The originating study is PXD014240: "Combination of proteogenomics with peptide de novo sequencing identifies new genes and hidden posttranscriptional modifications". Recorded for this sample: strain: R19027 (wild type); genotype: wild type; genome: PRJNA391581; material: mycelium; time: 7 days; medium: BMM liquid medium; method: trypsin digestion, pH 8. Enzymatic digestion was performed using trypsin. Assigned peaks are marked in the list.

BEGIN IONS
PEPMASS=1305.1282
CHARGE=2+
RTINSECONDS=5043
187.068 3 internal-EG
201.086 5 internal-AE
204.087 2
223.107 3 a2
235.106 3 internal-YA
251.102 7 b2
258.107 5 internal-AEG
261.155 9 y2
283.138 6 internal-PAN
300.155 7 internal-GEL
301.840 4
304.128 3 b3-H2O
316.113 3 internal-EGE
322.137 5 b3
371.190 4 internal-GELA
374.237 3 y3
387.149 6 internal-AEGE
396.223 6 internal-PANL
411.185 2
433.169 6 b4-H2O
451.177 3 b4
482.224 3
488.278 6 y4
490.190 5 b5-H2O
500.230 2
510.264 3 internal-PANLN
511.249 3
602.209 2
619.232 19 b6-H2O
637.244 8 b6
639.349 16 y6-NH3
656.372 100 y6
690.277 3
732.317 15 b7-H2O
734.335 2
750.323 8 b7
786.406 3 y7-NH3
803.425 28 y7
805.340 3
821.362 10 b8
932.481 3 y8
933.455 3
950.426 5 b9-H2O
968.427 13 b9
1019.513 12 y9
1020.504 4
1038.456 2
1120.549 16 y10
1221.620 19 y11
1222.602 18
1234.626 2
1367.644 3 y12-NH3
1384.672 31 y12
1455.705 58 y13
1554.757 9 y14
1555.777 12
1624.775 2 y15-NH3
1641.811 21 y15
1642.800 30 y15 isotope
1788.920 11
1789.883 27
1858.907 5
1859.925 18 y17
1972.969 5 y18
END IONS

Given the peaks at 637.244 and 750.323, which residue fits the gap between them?
For a gap of 113.079, the match is leucine or isoleucine (L/I), with residue mass 113.084.

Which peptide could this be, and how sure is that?
#1 SYAEGELAFSVAYTTSEFPANLNK: 0.99